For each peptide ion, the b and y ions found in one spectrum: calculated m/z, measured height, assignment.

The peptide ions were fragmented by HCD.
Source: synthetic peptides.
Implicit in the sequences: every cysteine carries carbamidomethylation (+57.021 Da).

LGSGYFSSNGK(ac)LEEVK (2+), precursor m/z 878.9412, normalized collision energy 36
147.1128 [50] = y1
171.1128 [50] = b2
246.1812 [49] = y2
258.1448 [19] = b3
315.1663 [19] = b4
375.2238 [30] = y3
504.2664 [75] = y4
617.3505 [83] = y5
787.4560 [25] = y6
844.4775 [53] = y7
958.5204 [40] = y8
1045.5524 [59] = y9
1132.5845 [100] = y10
1279.6528 [69] = y11
1442.7162 [9] = y12

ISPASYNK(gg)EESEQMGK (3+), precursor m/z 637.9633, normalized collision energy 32
147.1128 [56] = y1
201.1234 [78] = b2
204.1343 [73] = y2
335.1747 [44] = y3
463.2333 [25] = y4
590.2692 [21] = y9++
592.2759 [23] = y5
647.2906 [21] = y10++
679.3079 [85] = y6
772.3383 [27] = y12++
807.8569 [25] = y13++
808.3505 [100] = y7
856.3832 [74] = y14++
899.8992 [19] = y15++
937.3931 [74] = y8
1179.5310 [21] = y9
1293.5740 [24] = y10
1456.6373 [14] = y11

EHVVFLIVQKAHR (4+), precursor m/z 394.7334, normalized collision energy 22
175.1190 [6] = y1
246.8172 [3] = y6+++
256.1586 [1] = y4++
267.1088 [6] = b2
284.5118 [9] = y7+++
312.1779 [7] = y2
320.1879 [12] = y5++
322.2065 [5] = y8+++
363.2027 [1] = b6++
366.1772 [13] = b3
369.7221 [83] = y6++
371.2293 [3] = y9+++
383.2150 [10] = y3
426.2641 [100] = y7++
465.2456 [24] = b4
482.8062 [32] = y8++
511.3099 [16] = y4
533.3082 [3] = b9++
556.3404 [9] = y9++
612.3140 [40] = b5
639.3685 [14] = y5
725.3981 [21] = b6
738.4370 [4] = y6
838.4822 [1] = b7

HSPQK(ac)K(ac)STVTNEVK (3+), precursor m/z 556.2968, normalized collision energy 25
147.1128 [4] = y1
225.0982 [8] = b2
246.1812 [9] = y2
310.6612 [14] = b5++
345.1951 [4] = y6++
395.7189 [100] = y7++
439.2349 [31] = y8++
450.2096 [10] = b4
489.2667 [8] = y4
524.2877 [12] = y9++
590.3144 [53] = y5
609.3405 [12] = y10++
620.3151 [32] = b5
689.3828 [55] = y6
711.3546 [5] = b12++
765.4121 [3] = y13++
790.4206 [74] = b6
877.4526 [100] = b7
978.5003 [4] = b8
1047.5681 [18] = y9

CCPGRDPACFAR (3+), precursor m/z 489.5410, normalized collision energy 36
175.1190 [17] = y1
246.1561 [3] = y2
321.0686 [6] = b2
373.6391 [2] = b6++
393.2245 [5] = y3
496.7402 [2] = y8++
525.2509 [9] = y9++
553.2551 [11] = y4
573.7773 [100] = y10++
624.2922 [6] = y5
653.7926 [9] = y11++
721.3450 [46] = y6
836.3719 [5] = y7

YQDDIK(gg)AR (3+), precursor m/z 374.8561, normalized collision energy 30
175.1190 [32] = y1
244.6506 [2] = y3++
246.1561 [100] = y2
292.1292 [27] = b2
301.1927 [8] = y4++
407.1561 [9] = b3
488.2939 [67] = y3
522.1830 [20] = b4
601.3780 [11] = y4
635.2672 [3] = b5
716.4050 [6] = y5
831.4319 [4] = y6

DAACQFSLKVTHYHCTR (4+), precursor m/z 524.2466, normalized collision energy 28
175.1190 [2] = y1
187.0713 [43] = b2
258.1085 [6] = b3
287.1317 [2] = y4++
368.6634 [6] = y5++
436.1973 [3] = y3
437.1928 [3] = y6++
467.9067 [7] = y11+++
487.7167 [3] = y7++
516.9295 [9] = y12+++
537.2509 [3] = y8++
559.6157 [15] = y13+++
573.2562 [11] = y4
601.2984 [12] = y9++
612.9592 [81] = y14+++
636.6383 [100] = y15+++
657.8404 [10] = y10++
660.3173 [6] = y16+++
701.3564 [24] = y11++
736.3195 [6] = y5
774.8906 [34] = y12++
838.9199 [30] = y13++
873.3784 [2] = y6
974.4261 [2] = y7
1073.4945 [2] = y8

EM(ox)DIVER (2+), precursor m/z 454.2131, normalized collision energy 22
175.1190 [11] = y1
277.0853 [6] = b2
304.1616 [39] = y2
389.6918 [6] = y6++
392.1122 [1] = b3
403.2299 [100] = y3
505.1963 [1] = b4
516.3140 [12] = y4
631.3409 [52] = y5

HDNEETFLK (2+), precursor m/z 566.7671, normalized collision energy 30
147.1128 [71] = y1
253.0931 [68] = b2
260.1969 [48] = y2
363.6381 [9] = b6++
367.1360 [5] = b3
407.2653 [20] = y3
496.1786 [15] = b4
508.3130 [19] = y4
625.2213 [26] = b5
637.3555 [9] = y5
726.2689 [46] = b6
766.3981 [9] = y6
873.3373 [79] = b7
880.4411 [55] = y7
986.4214 [43] = b8
995.4680 [100] = y8

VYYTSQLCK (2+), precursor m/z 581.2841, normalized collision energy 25
147.1128 [3] = y1
263.1390 [38] = b2
307.1435 [6] = y2
420.2275 [3] = y3
426.2024 [5] = b3
450.2182 [8] = y7++
527.2500 [2] = b4
531.7499 [5] = y8++
548.2861 [3] = y4
635.3181 [15] = y5
736.3658 [35] = y6
899.4291 [100] = y7
1062.4924 [14] = y8

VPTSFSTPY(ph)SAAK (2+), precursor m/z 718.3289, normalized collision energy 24
147.1128 [5] = y1
197.1284 [10] = b2
218.1499 [3] = y2
298.1761 [10] = b3
385.2082 [6] = b4
532.2766 [12] = b5
619.3086 [9] = b6
620.2683 [6] = y11++
668.7947 [100] = y12++
716.3015 [35] = y6
720.3563 [8] = b7
817.3492 [19] = y7
904.3812 [39] = y8
1051.4496 [17] = y9
1138.4817 [18] = y10
1218.5078 [1] = b11
1239.5293 [22] = y11
1289.5449 [4] = b12
1336.5820 [1] = y12

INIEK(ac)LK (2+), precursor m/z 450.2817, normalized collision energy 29
147.1128 [18] = y1
228.1343 [79] = b2
260.1969 [22] = y2
336.7182 [5] = y5++
341.2183 [5] = b3
393.7396 [2] = y6++
430.3024 [48] = y3
470.2609 [2] = b4
559.3450 [66] = y4
640.3665 [7] = b5
672.4291 [100] = y5
786.4720 [94] = y6